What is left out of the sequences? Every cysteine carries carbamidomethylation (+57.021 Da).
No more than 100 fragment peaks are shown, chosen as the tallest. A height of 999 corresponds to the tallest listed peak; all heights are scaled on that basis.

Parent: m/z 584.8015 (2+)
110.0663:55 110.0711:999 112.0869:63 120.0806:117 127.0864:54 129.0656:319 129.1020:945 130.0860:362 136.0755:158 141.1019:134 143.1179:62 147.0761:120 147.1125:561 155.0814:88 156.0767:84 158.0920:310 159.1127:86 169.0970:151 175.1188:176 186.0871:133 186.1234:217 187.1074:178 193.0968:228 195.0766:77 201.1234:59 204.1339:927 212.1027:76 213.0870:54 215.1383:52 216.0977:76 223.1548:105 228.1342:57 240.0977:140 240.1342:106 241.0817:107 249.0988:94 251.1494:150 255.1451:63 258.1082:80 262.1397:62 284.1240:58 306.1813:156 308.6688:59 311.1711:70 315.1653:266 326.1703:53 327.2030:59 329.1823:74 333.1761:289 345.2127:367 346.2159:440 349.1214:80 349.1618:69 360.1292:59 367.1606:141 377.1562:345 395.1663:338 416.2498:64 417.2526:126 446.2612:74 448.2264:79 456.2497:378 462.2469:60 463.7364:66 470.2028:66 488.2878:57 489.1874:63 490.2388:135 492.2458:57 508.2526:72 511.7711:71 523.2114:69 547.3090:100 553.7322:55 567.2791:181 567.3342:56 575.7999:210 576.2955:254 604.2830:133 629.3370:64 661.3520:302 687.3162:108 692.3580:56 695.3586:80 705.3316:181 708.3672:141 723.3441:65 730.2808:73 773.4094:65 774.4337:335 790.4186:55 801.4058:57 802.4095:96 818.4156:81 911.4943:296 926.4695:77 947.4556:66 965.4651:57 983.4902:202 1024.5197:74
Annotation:
y1 +K: 147.1125
y2 +G: 204.1339
y3 +E: 333.1761
y4 +L: 446.2612
y5 +T: 547.3090
y6 +N: 661.3520
y7 +L: 774.4337
y8 +H: 911.4943
y8++: 456.2497
b2 +EQ: 258.1082
b3 +H: 395.1663
b4 +L: 508.2526
b6 +NT: 723.3441
b8 +LE: 965.4651
y1-H2O: 129.1020
y1-NH3: 130.0860
y2-H2O: 186.1234
y2-NH3: 187.1074
y3-H2O: 315.1653
y9-NH3++: 511.7711
b2-H2O: 240.0977
b2-NH3: 241.0817
b3-H2O: 377.1562
b4-H2O: 490.2388
b5-H2O: 604.2830
b6-H2O: 705.3316
b7-H2O: 818.4156
b8-H2O: 947.4556
parent-H2O++: 575.7999
internal TL: 215.1383
internal NT: 216.0977
internal HL-CO: 223.1548
internal LN: 228.1342
internal HL: 251.1494
internal LNT-H2O: 311.1711
internal LNT: 329.1823
imm(H): 110.0711
Proposed sequence: EQHLNTLEGK
Probability correct: 99%
Could also be: -
Modifications: none
Monoisotopic mass: 1167.5884 Da
Precursor mass error: +0.0 ppm
Protein: Clathrin coat assembly protein AP180 (SNAP91, A0AAA9SEM0)
Position in protein: 279-288
Species: Bos taurus
Observed mass: 1167.588 Da

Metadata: Source species: Bos taurus. Experimental condition: material: rod outer segment membranes. Proteins were proteolysed with trypsin. Run on Orbitrap Exploris 480, fragmented with HCD.